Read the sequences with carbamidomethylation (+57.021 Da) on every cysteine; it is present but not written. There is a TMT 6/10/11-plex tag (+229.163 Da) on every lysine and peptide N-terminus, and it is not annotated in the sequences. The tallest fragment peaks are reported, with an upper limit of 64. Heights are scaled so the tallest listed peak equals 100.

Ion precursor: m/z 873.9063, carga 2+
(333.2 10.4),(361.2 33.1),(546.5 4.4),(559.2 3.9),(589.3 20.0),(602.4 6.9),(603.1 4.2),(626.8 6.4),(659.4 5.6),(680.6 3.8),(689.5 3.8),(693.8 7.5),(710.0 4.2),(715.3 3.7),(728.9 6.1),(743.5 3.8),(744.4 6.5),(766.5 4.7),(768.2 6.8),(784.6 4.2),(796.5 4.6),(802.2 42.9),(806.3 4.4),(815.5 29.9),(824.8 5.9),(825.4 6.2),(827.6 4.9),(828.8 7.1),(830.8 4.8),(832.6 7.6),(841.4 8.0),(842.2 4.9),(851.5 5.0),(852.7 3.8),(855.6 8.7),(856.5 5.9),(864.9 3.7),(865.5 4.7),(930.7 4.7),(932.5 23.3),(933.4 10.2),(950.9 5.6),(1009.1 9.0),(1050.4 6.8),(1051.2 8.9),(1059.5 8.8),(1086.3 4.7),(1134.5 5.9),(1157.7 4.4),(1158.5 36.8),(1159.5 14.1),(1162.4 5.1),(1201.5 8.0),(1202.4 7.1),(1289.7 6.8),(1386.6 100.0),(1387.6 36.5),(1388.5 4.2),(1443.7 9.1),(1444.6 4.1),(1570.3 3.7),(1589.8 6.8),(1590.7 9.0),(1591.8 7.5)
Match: MPMPEPCELEER, 0.99
Elemental formula: C70[13C]4H120N17[15N]O24S3
Monoisotopic mass: 1745.7990 Da
Precursor mass error: -0.5 ppm
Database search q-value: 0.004
Protein: Formin-like protein 3 (FMNL3, Q8IVF7)
Location: 26-37
Organism: Homo sapiens
Neutral mass: 1745.798 Da
Residues the ladder does not order: P4-E5, P6-E8, L9-E10, E11-R12
Peak annotations:
(333.2 10.4) a1,(361.2 33.1) b1,(546.5 4.4) y4,(559.2 3.9) ?,(589.3 20.0) b3,(602.4 6.9) ?,(603.1 4.2) ?,(626.8 6.4) ?,(659.4 5.6) ?,(680.6 3.8) ?,(689.5 3.8) ?,(693.8 7.5) y11++,(710.0 4.2) ?,(715.3 3.7) ?,(728.9 6.1) ?,(743.5 3.8) ?,(744.4 6.5) ?,(766.5 4.7) ?,(768.2 6.8) ?,(784.6 4.2) ?,(796.5 4.6) ?,(802.2 42.9) ?,(806.3 4.4) ?,(815.5 29.9) b5,(824.8 5.9) ?,(825.4 6.2) ?,(827.6 4.9) ?,(828.8 7.1) ?,(830.8 4.8) ?,(832.6 7.6) ?,(841.4 8.0) ?,(842.2 4.9) ?,(851.5 5.0) ?,(852.7 3.8) ?,(855.6 8.7) ?,(856.5 5.9) ?,(864.9 3.7) precursor-H2O++,(865.5 4.7) ?,(930.7 4.7) ?,(932.5 23.3) y7,(933.4 10.2) y7 M+1,(950.9 5.6) ?,(1009.1 9.0) ?,(1050.4 6.8) ?,(1051.2 8.9) ?,(1059.5 8.8) ?,(1086.3 4.7) ?,(1134.5 5.9) ?,(1157.7 4.4) ?,(1158.5 36.8) y9,(1159.5 14.1) y9 M+1,(1162.4 5.1) ?,(1201.5 8.0) b8,(1202.4 7.1) b8 M+1,(1289.7 6.8) y10,(1386.6 100.0) y11,(1387.6 36.5) y11 M+1,(1388.5 4.2) ?,(1443.7 9.1) b10,(1444.6 4.1) b10 M+1,(1570.3 3.7) ?,(1589.8 6.8) ?,(1590.7 9.0) ?,(1591.8 7.5) ?

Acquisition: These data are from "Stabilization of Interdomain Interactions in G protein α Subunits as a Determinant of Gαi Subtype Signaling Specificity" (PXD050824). Material from Homo sapiens was analysed. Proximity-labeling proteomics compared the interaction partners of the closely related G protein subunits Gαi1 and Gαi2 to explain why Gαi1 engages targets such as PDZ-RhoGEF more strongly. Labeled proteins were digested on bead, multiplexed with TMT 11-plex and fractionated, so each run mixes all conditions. Proteins were cut into peptides with trypsin. Instrument = Orbitrap Fusion; fragmentation = CID. Expect fragment mass errors of up to 0.5 m/z.